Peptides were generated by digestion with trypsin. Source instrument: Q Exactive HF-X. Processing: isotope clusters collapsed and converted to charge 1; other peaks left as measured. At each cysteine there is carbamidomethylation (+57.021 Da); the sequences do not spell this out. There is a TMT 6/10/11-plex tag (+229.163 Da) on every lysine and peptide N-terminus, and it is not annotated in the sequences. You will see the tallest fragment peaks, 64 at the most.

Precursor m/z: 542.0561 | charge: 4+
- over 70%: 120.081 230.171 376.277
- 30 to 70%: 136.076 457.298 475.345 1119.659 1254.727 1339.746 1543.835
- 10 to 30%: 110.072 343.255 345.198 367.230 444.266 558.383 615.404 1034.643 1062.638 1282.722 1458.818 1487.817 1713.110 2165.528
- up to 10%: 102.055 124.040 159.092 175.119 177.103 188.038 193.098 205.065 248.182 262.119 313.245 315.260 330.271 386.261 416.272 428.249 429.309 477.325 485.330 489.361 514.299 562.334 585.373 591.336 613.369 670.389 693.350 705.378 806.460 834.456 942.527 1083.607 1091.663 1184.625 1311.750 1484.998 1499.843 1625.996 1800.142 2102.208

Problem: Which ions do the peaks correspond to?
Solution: 376.277 (y(1)); 120.081 (immonium F); 230.171 (whole tag); 1339.746 (b(8)); 1119.659 (b(6)); 136.076 (immonium Y); 475.345 (y(2)); 1543.835 (b(10)); 1254.727 (a(7)); 1062.638 (b(5)); 1282.722 (b(7)); 615.404 (y(4)-CH4SO); 444.266 (b(2)); 345.198 (b(1)); 558.383 (y(3)-CH4SO); 1034.643 (a(5)); 591.336 (b(3)); 1311.750 (a(8)); 1091.663 (a(6)); 705.378 (b(4)); 416.272 (a(2)); 205.065 (int(GM(+15.99))); 262.119 (int(FN))

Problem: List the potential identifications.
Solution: DVFNKGYGFGM(+15.99)VK
Chance of being right: 0.99

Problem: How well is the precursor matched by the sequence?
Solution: The theoretical m/z is 542.0563, which gives an error of -0.3 ppm.

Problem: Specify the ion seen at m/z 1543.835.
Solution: The ion observed at m/z 1543.835 is b(10). It represents the first 10 residues (DVFNKGYGFG), charge 1+.